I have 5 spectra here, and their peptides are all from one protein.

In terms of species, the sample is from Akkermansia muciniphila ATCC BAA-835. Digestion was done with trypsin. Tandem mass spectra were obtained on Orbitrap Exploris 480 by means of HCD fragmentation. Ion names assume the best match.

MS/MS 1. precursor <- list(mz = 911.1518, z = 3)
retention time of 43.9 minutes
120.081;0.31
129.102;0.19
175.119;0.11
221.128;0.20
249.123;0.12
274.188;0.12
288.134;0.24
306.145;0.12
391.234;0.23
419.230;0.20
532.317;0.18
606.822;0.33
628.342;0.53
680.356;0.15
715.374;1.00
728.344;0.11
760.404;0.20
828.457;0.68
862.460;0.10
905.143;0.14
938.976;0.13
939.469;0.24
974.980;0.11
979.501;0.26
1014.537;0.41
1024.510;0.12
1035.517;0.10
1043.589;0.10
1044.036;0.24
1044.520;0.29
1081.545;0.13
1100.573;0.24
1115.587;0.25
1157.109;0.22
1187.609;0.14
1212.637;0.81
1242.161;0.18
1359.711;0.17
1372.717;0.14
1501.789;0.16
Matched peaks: 120.081 -> immonium F | 175.119 -> y1 | 221.128 -> a2 | 249.123 -> b2 | 274.188 -> y2 | 288.134 -> b3-H2O | 306.145 -> b3 | 391.234 -> a4 | 419.230 -> b4 | 532.317 -> b5 | 606.822 -> y10²⁺ | 628.342 -> y5 | 680.356 -> y11²⁺ | 715.374 -> y6 | 760.404 -> b13²⁺ | 828.457 -> y7 | 905.143 -> precursor-H2O³⁺ | 979.501 -> y16²⁺ | 1014.537 -> y8 | 1035.517 -> y17-NH3²⁺ | 1100.573 -> y18²⁺ | 1115.587 -> y9 | 1157.109 -> y19²⁺ | 1187.609 -> b10 | 1212.637 -> y10 | 1242.161 -> y21²⁺ | 1359.711 -> y11 | 1372.717 -> b12 | 1501.789 -> b13-H2O
Best match: FTGLLIEHFEGKFPTWLSPEQVR [very strong]

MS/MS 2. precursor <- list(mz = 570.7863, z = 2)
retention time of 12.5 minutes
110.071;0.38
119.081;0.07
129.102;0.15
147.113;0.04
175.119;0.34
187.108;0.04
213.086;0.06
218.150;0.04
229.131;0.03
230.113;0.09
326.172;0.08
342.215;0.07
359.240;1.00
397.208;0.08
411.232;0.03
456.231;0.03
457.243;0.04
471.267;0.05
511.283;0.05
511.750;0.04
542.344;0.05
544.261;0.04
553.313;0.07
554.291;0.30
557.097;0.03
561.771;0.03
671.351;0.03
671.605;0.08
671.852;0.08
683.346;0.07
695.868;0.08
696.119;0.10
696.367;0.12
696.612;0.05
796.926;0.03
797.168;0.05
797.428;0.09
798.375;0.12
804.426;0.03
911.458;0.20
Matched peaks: 110.071 -> immonium H | 175.119 -> y1 | 213.086 -> b2-NH3 | 230.113 -> b2 | 326.172 -> b3-NH3 | 456.231 -> y7²⁺ | 511.750 -> y8-NH3²⁺ | 683.346 -> y5 | 798.375 -> y6 | 911.458 -> y7
Best match: TQLDEHLER [very strong]

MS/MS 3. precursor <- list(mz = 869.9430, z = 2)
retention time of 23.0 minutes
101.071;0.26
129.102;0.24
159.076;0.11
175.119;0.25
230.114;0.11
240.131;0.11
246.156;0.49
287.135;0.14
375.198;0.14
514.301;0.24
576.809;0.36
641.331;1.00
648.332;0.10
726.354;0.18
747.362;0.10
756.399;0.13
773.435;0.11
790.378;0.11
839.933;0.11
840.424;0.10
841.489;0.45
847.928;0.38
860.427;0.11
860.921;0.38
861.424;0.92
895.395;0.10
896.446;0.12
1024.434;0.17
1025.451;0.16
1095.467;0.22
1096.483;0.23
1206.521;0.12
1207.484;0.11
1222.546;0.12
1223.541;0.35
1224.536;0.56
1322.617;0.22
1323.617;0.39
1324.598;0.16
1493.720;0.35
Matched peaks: 101.071 -> immonium Q | 175.119 -> y1 | 230.114 -> b2 | 246.156 -> y2 | 375.198 -> y3 | 576.809 -> y9²⁺ | 641.331 -> y10²⁺ | 747.362 -> b12²⁺ | 756.399 -> y6-NH3 | 861.424 -> precursor-NH3²⁺ | 1493.720 -> b12
Best match: TQLDEHLERLEEAR [very strong]

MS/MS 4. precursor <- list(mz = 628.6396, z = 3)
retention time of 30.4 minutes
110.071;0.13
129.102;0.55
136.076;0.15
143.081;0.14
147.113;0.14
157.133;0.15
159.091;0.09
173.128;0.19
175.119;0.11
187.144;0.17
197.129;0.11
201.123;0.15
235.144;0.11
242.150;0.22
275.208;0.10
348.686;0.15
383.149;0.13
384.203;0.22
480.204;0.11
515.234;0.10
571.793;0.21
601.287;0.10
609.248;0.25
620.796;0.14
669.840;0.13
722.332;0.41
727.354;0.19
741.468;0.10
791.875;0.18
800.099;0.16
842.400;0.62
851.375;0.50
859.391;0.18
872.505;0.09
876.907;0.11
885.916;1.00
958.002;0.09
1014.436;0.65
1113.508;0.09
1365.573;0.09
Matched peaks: 129.102 -> y1-H2O | 147.113 -> y1 | 173.128 -> a2 | 201.123 -> b2 | 275.208 -> y2 | 669.840 -> y10²⁺ | 727.354 -> y11²⁺ | 791.875 -> y12²⁺ | 842.400 -> y13²⁺ | 876.907 -> y14-H2O²⁺ | 885.916 -> y14²⁺
Best match: ISTEDFERIEEEMKK [very strong]
Probable second peptide in the scan: AAVYELECAMR [z=2] - 143.081 -> b2 | 175.119 -> y1 | 242.150 -> b3 | 480.204 -> y4 | 609.248 -> y5 | 722.332 -> y6 | 851.375 -> y7 | 1014.436 -> y8 | 1113.508 -> y9

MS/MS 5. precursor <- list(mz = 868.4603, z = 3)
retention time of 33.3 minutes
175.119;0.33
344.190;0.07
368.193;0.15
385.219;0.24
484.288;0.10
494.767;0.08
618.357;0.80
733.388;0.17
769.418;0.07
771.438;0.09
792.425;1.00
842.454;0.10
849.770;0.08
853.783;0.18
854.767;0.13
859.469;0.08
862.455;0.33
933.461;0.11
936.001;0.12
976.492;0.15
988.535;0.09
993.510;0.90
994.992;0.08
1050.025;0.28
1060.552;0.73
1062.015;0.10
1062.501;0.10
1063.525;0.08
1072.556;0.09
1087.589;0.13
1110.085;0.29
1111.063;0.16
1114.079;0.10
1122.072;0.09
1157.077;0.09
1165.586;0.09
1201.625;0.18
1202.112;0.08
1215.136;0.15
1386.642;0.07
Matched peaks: 175.119 -> y1 | 344.190 -> y3-NH3 | 368.193 -> b3-NH3 | 385.219 -> b3 | 484.288 -> b4 | 494.767 -> b8²⁺ | 618.357 -> y6 | 733.388 -> y7 | 771.438 -> b13²⁺ | 792.425 -> y21³⁺ | 862.455 -> precursor-H2O³⁺ | 933.461 -> y9 | 936.001 -> b16²⁺ | 988.535 -> b8 | 993.510 -> b17²⁺ | 1060.552 -> y19²⁺ | 1062.501 -> y10 | 1063.525 -> b19-H2O²⁺ | 1072.556 -> b19²⁺ | 1087.589 -> b9 | 1110.085 -> y20²⁺ | 1122.072 -> b20²⁺ | 1157.077 -> b21-NH3²⁺ | 1165.586 -> b21²⁺ | 1215.136 -> b22²⁺ | 1386.642 -> y13-NH3
Best match: LDRVPYMLVLGQREAEDGTVSVR [very strong]

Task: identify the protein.
Threonine--tRNA ligase (thrS, B2UMJ4).

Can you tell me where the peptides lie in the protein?
ISTEDFERIEEEMKK (63-77), TQLDEHLER (187-195), TQLDEHLERLEEAR (187-200), FTGLLIEHFEGKFPTWLSPEQVR (510-532), LDRVPYMLVLGQREAEDGTVSVR (576-598).

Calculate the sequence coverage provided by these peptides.
Of the 630 residues in the protein, the peptides cover 75, or 12%.